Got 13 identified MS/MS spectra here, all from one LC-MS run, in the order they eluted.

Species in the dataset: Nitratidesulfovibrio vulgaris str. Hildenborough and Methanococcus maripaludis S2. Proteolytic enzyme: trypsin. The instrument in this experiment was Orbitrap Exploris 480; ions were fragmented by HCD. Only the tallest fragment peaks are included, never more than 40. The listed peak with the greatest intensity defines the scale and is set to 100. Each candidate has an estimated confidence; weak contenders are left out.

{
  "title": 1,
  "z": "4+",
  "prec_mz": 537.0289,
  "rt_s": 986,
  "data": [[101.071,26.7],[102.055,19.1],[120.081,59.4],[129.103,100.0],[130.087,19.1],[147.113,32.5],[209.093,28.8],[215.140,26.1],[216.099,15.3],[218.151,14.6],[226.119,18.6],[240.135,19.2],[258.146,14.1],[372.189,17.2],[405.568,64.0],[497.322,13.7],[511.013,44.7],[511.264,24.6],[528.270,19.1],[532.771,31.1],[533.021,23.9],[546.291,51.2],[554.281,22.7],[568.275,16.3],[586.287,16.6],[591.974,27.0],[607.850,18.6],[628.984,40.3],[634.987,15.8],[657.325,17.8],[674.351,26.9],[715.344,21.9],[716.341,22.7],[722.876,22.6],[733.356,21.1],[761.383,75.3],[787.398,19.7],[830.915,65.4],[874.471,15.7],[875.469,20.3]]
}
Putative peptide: NKELSEDDLRKAQEDVQK
Confidence: 0.90
Peak labels:
129.103,y1-H2O
830.915,y14(2+)
405.568,y10(3+)
147.113,y1
532.771,precursor-NH3(4+)
591.974,y15(3+)
101.071,Imm-Q
533.021,precursor-NH3(4+) M+1
554.281,y14(3+)
722.876,y12(2+)
787.398,y13(2+)
102.055,Imm-E
130.087,y1-NH3
226.119,b2-NH3
607.850,y10(2+)
372.189,b3
634.987,y16(3+)
258.146,y2-NH3
Another precursor seems to contribute: EKEQAFLSQAQEAK (3+, m/z 536.28): y2 218.151, y5 546.291, b5 586.287, y6 674.351, b6 733.356, y7 761.383, y8 874.471

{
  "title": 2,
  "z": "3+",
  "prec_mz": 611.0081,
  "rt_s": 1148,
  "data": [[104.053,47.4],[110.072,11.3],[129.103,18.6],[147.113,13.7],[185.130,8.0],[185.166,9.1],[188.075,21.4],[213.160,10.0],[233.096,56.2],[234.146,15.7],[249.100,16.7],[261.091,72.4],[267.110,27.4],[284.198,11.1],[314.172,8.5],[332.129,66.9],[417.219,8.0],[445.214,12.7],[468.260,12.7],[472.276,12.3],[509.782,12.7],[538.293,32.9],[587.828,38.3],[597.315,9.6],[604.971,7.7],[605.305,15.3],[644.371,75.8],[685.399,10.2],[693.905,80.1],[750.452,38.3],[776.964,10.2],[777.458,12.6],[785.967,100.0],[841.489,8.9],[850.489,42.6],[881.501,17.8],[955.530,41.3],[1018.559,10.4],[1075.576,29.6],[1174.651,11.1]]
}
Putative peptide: MEALVLVGHGSRLPHSK
Confidence: 0.99
Peak labels:
785.967,y15(2+)
693.905,y13(2+)
644.371,y12(2+)
261.091,b2
332.129,b3
233.096,a2
104.053,Imm-M
850.489,y16(2+)
587.828,y11(2+)
750.452,y14(2+)
538.293,y10(2+)
1075.576,y10
129.103,y1-H2O
881.501,y8
234.146,y2
147.113,y1
445.214,b4
509.782,y9(2+)
468.260,y4
777.458,y15-NH3(2+)
110.072,Imm-H
1174.651,y11
284.198,internal-ALV
1018.559,y9
776.964,y15-H2O(2+)
213.160,internal-LV
185.166,internal-LV-CO
841.489,y16-H2O(2+)
314.172,internal-EAL
417.219,a4
185.130,internal-AL

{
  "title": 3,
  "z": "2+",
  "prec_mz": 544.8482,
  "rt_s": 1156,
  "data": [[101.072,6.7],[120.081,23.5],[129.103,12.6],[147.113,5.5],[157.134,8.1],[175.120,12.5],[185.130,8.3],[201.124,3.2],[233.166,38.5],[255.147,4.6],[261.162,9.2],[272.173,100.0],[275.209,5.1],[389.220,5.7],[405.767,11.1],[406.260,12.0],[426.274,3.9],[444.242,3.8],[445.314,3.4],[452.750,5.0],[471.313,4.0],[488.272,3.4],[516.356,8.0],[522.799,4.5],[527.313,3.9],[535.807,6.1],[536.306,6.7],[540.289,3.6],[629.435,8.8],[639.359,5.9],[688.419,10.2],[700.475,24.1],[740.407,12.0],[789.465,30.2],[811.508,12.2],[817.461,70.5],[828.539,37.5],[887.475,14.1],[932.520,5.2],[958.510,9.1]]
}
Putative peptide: FIQALAAVKK
Confidence: 0.99
Peak labels:
233.166,a2
828.539,y8
700.475,y7
120.081,Imm-F
129.103,y1-H2O
811.508,y8-NH3
406.260,y8-NH3(2+)
261.162,b2
629.435,y6
516.356,y5
101.072,Imm-Q
389.220,b3
147.113,y1
275.209,y2
471.313,y9(2+)
426.274,internal-IQAL
445.314,y4

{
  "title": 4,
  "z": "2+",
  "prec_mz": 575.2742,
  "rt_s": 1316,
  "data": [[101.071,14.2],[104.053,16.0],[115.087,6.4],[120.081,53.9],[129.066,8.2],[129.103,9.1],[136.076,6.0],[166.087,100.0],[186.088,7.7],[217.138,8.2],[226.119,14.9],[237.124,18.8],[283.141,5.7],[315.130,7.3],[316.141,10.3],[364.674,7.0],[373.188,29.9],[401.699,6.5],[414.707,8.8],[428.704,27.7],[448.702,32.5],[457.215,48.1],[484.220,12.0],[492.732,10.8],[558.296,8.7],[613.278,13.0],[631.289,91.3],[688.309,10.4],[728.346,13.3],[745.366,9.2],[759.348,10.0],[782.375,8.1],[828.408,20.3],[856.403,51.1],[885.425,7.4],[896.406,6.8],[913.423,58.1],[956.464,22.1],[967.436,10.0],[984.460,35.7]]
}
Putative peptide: MLRDDPQGAF
Confidence: 0.99
Peak labels:
166.087,y1
631.289,b5
913.423,b8
120.081,Imm-F
856.403,b7
457.215,b8(2+)
984.460,b9
448.702,b8-NH3(2+)
428.704,b7(2+)
956.464,a9
828.408,a7
237.124,y2
104.053,Imm-M
226.119,internal-PQ
101.071,Imm-Q
728.346,b6
613.278,b5-H2O
484.220,b9-NH3(2+)
492.732,b9(2+)
967.436,b9-NH3
129.066,internal-GA
217.138,a2
186.088,internal-QG
885.425,a8
364.674,b6(2+)
283.141,internal-PQG

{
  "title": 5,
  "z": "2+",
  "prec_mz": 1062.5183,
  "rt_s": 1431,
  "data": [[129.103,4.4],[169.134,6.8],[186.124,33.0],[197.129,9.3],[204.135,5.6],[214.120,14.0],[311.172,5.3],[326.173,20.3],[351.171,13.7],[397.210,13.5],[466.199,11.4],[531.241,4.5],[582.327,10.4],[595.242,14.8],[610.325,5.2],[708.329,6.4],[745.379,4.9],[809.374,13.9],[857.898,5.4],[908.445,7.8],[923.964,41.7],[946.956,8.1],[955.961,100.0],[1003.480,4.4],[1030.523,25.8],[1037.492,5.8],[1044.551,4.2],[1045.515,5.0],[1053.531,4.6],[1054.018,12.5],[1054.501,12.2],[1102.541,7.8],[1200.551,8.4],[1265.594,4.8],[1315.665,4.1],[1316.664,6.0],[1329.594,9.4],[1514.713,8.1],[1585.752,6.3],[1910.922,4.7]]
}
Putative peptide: NVPVEAGKEYEVTIEDM(+15.99)GK
Confidence: 0.99
Peak labels:
955.961,y17(2+)
923.964,y17-CH4SO(2+)
186.124,a2
1030.523,precursor-CH4SO(2+)
326.173,internal-PVE
595.242,y5
214.120,b2
809.374,y7
351.171,y3
397.210,internal-PVEA
466.199,y4
582.327,a6
1329.594,y11
197.129,internal-VP
1200.551,y10
946.956,y17-H2O(2+)
1514.713,y13
908.445,y8
169.134,internal-VP-CO
708.329,y6
1585.752,y14
1316.664,b12 M+1
1037.492,y9
204.135,y2
857.898,y15(2+)
311.172,b3
610.325,b6
745.379,y7-CH4SO
1265.594,y11-CH4SO
1910.922,y17
531.241,y5-CH4SO
129.103,y1-H2O
1315.665,b12

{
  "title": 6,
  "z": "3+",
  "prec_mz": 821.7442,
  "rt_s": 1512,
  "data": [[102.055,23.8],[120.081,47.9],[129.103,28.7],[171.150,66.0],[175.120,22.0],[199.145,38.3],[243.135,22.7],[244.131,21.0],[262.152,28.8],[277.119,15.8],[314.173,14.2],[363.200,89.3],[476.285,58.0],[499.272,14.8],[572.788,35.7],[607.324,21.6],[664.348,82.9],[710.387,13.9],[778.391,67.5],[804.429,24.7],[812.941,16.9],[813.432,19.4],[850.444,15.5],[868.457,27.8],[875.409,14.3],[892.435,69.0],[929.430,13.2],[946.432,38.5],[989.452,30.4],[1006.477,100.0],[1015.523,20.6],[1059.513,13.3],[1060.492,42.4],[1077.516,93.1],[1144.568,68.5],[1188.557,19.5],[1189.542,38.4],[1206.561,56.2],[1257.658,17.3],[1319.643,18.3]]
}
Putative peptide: VVDKGPNGTFELEANNNGMITSR
Confidence: 0.99
Peak labels:
1006.477,y9
1077.516,y10
363.200,y3
664.348,y6
892.435,y8
1144.568,b11
778.391,y7
171.150,a2
476.285,y4
1206.561,y11
120.081,Imm-F
1060.492,y10-NH3
1189.542,y11-NH3
199.145,b2
572.788,b11(2+)
989.452,y9-NH3
262.152,y2
868.457,b9
102.055,Imm-E
243.135,internal-EL
175.120,y1
607.324,y5
244.131,internal-DK
1015.523,b10
1188.557,y11-H2O
1319.643,y12
1257.658,b12
277.119,internal-FE
850.444,b9-H2O
875.409,y8-NH3
314.173,b3
710.387,b7
1059.513,y10-H2O

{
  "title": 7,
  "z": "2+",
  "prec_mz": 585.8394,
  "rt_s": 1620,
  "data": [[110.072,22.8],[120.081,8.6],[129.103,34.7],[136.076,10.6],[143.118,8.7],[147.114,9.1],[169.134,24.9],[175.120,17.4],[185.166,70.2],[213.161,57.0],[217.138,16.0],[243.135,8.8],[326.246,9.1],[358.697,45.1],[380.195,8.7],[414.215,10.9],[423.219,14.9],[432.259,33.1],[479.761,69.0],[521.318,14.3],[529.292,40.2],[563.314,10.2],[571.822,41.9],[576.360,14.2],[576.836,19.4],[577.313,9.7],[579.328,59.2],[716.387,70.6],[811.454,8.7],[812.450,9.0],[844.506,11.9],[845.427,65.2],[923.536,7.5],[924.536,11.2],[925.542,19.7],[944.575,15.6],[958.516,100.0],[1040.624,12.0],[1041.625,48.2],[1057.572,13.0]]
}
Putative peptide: LVLEHFGLSR
Confidence: 0.99
Peak labels:
958.516,y8
716.387,y6
185.166,a2
479.761,y8(2+)
845.427,y7
579.328,y5
213.161,b2
358.697,y6(2+)
529.292,y9(2+)
432.259,y4
110.072,Imm-H
576.836,precursor-H2O(2+)
175.120,y1
423.219,y7(2+)
414.215,y7-H2O(2+)
326.246,b3
243.135,internal-LE
380.195,internal-LEH
120.081,Imm-F

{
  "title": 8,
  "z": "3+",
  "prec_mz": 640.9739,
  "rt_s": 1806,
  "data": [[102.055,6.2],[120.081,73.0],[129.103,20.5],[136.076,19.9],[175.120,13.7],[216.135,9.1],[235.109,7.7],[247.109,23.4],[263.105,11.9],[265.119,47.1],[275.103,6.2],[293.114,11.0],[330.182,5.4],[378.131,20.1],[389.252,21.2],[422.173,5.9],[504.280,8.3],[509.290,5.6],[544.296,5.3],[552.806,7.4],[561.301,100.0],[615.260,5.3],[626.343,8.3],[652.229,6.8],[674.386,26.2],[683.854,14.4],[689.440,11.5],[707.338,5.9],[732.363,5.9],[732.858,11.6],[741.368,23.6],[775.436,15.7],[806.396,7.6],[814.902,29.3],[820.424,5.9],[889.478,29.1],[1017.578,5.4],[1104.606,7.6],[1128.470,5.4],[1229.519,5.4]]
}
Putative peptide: EYFDDFSKNTIGDTIR
Confidence: 0.99
Peak labels:
561.301,y5
120.081,Imm-F
265.119,a2
814.902,y14(2+)
889.478,y8
674.386,y6
741.368,y13(2+)
389.252,y3
378.131,internal-FDD
136.076,Imm-Y
775.436,y7
683.854,y12(2+)
175.120,y1
263.105,internal-FD
732.858,y13-NH3(2+)
293.114,b2
216.135,internal-SK
626.343,y11(2+)
504.280,y4
235.109,internal-FS
806.396,y14-NH3(2+)
1104.606,y10
552.806,y10(2+)
652.229,b5-H2O
275.103,b2-H2O
102.055,a1
422.173,b3-H2O
732.363,y13-H2O(2+)
509.290,y9(2+)
1229.519,b10-H2O
1017.578,y9
1128.470,b9-H2O
615.260,b10-H2O(2+)
544.296,y10-NH3(2+)

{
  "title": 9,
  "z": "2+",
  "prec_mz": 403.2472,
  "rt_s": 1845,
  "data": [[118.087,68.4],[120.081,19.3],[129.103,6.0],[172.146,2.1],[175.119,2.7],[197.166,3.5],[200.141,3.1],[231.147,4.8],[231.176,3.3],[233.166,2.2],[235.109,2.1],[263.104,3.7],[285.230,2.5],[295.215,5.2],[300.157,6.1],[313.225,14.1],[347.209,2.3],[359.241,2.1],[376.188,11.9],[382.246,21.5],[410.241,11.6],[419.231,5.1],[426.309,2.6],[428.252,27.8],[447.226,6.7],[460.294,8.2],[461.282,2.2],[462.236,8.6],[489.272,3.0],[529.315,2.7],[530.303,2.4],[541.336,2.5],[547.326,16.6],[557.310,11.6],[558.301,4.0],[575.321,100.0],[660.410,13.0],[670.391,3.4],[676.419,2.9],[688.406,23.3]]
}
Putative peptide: KAIDFIV
Confidence: 0.98
Peak labels:
575.321,b5
118.087,y1
428.252,b4
688.406,b6
120.081,Imm-F
547.326,a5
313.225,b3
660.410,a6
376.188,internal-IDF
410.241,b4-H2O
557.310,b5-H2O
447.226,internal-AIDF
300.157,internal-AID
295.215,b3-H2O
263.104,internal-DF
670.391,b6-H2O
200.141,b2
489.272,internal-IDFI
285.230,a3
235.109,internal-DF-CO
172.146,a2

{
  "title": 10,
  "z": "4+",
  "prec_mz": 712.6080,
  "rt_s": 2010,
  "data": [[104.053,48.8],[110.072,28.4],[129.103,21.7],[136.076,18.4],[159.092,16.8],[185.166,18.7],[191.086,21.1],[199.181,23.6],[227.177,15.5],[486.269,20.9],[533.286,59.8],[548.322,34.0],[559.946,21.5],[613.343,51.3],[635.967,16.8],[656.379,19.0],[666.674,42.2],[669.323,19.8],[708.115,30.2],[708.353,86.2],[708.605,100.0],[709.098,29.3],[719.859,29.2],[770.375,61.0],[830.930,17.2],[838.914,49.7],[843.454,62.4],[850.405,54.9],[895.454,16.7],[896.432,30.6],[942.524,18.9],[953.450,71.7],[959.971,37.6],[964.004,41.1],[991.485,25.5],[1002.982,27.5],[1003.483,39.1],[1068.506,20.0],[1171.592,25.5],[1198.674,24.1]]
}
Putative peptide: RLNATGVMVNDHTAFRVDWMPFGGR
Confidence: 0.90
Peak labels:
708.605,precursor-NH3(4+) M+1
708.353,precursor-NH3(4+)
953.450,y16(2+)
843.454,b8
533.286,y5
850.405,y7
613.343,b6
838.914,y14(2+)
104.053,Imm-M
666.674,b18(3+)
1003.483,y17(2+) M+1
896.432,y15(2+)
719.859,y12(2+)
110.072,Imm-H
1002.982,y17(2+)
1171.592,b11
1068.506,y18(2+)
942.524,b9
635.967,y16(3+)
159.092,Imm-W

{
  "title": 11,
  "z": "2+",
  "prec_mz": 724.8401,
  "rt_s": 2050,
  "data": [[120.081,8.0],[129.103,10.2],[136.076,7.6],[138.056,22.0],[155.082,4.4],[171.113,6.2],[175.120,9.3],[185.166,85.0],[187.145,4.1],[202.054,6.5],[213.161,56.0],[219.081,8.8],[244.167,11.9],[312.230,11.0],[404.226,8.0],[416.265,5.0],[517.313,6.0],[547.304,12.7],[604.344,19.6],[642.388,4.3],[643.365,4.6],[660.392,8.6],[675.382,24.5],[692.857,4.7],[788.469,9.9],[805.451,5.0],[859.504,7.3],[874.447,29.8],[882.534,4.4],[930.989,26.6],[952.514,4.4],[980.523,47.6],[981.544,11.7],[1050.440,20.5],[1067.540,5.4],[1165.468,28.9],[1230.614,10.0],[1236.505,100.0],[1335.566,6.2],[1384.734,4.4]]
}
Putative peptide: AM(+15.99)YDFYGIEVPK
Confidence: 0.90
Peak labels:
244.167,y2
129.103,y1-H2O
1230.614,y10
219.081,b2
120.081,Imm-F
136.076,Imm-Y
1067.540,y9
805.451,y7
155.082,b2-CH4SO
952.514,y8
642.388,y6
Another precursor seems to contribute: LVVLGMREQGTEALASLAASR (3+, m/z 724.74): y1 175.120, b2 213.161, b3 312.230, y4 404.226, y5 517.313, y6 604.344, y7 675.382, y8 788.469, y9 859.504, b13 1384.734

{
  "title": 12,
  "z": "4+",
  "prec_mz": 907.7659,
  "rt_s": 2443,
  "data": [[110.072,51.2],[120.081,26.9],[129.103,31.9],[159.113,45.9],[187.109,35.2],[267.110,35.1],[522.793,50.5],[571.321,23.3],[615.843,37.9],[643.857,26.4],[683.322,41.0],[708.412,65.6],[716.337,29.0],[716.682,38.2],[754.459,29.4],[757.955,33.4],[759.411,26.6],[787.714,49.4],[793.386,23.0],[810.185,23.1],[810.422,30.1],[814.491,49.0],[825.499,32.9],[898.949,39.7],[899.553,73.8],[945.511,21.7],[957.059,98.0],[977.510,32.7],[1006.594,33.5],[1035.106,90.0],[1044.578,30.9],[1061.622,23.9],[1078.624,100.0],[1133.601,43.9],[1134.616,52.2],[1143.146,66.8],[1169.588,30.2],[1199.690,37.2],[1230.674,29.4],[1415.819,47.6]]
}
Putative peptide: SVPFSKEAVTLALESGVDGIIVPEKHVAPVQALAR
Confidence: 0.90
Peak labels:
1078.624,y21(2+)
957.059,y18(2+)
1035.106,y20(2+)
899.553,y17(2+)
1143.146,y22(2+)
708.412,y13(2+)
1134.616,y22-NH3(2+)
110.072,Imm-H
814.491,y15(2+)
1415.819,y13
159.113,a2
615.843,b12(2+)
1199.690,y23(2+)
187.109,b2
1006.594,y19(2+)
757.955,y14(2+)
825.499,y8
1230.674,b12
754.459,y7
120.081,Imm-F
1061.622,y10
571.321,b11-H2O(2+)
945.511,b9

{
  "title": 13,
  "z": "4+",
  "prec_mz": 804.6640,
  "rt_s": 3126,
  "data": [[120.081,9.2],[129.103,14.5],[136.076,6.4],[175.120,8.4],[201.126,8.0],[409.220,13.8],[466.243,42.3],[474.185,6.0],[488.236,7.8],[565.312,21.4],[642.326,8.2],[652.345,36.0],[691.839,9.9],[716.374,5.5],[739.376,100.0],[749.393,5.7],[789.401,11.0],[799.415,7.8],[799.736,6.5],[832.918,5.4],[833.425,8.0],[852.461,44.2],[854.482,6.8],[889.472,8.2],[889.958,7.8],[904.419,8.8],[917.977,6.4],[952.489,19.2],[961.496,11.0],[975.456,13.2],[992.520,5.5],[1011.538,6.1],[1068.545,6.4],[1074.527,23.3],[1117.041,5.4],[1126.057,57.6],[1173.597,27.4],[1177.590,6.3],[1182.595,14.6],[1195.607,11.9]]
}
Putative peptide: AIREGDFDAVVKEFSLGSVDDLLSSVGYAR
Confidence: 0.99
Peak labels:
739.376,y7
1126.057,b21(2+)
852.461,y8
466.243,y4
652.345,y6
1173.597,b11
1074.527,b10
565.312,y5
952.489,b18-H2O(2+)
1182.595,b22(2+)
409.220,y3
975.456,b9
1195.607,y11
961.496,b18(2+)
789.401,b7
120.081,Imm-F
904.419,b8
175.120,y1
642.326,b6
889.472,b16(2+)
833.425,b15(2+) M+1
201.126,internal-SL
488.236,b9(2+)
917.977,b17(2+)
1068.545,b20(2+)
136.076,Imm-Y
1177.590,y11-H2O
832.918,b15(2+)
1117.041,b21-H2O(2+)